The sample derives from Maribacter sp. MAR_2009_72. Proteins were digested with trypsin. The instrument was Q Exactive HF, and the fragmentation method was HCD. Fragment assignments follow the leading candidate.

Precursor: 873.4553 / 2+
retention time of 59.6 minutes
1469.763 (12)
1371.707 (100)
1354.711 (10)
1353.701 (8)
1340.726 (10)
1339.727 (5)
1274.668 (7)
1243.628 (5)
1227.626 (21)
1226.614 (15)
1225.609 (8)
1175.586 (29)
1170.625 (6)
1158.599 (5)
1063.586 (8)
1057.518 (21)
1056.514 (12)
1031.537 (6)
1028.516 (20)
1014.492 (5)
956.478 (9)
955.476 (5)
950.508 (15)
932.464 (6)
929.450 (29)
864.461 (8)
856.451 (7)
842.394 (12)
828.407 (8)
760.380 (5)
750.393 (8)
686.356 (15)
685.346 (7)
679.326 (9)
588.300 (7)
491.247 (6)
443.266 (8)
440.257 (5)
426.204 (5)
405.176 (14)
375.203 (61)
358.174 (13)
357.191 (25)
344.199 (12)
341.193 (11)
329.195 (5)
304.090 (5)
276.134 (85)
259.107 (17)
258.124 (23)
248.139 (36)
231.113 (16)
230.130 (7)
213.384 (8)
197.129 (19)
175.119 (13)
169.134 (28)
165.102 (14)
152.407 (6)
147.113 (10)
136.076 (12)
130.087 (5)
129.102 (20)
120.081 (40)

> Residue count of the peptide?
Number of residues: 15.

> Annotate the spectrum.
- y1+ +K, 147.113
- y3+ +GH, 341.193
- y4+ +V, 440.257
- y6+ +NM, 685.346
- y9+ +ITE, 1028.516
- y10++ +F, 588.300
- y11+ +V, 1274.668
- y12+ +P, 1371.707
- y12++, 686.356
- b2+ +QF, 276.134
- b3+ +V, 375.203
- y1-H2O+, 129.102
- y1-NH3+, 130.087
- y12-H2O+, 1353.701
- b2-H2O+, 258.124
- b2-NH3+, 259.107
- b3-H2O+, 357.191
- b3-NH3+, 358.174
- b10-NH3+, 1158.599
- a2+, 248.139
- p-H2O++, 864.461
- internal VP-CO, 169.134
- internal VP, 197.129
- internal FVP, 344.199
- internal FVPV, 443.266
- Imm-F, 120.081
- y12-H2O+ 13C, 1354.711

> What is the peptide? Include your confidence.
QFVPVFITENMVGHK [99%]
Another precursor seems to contribute: FQELGITIYSTGGTEK/2 at m/z 872.44, with b3+ 405.176, y5+ 491.247, y7+ 679.326, y8+ 842.394, y9+ 955.476, y10+ 1056.514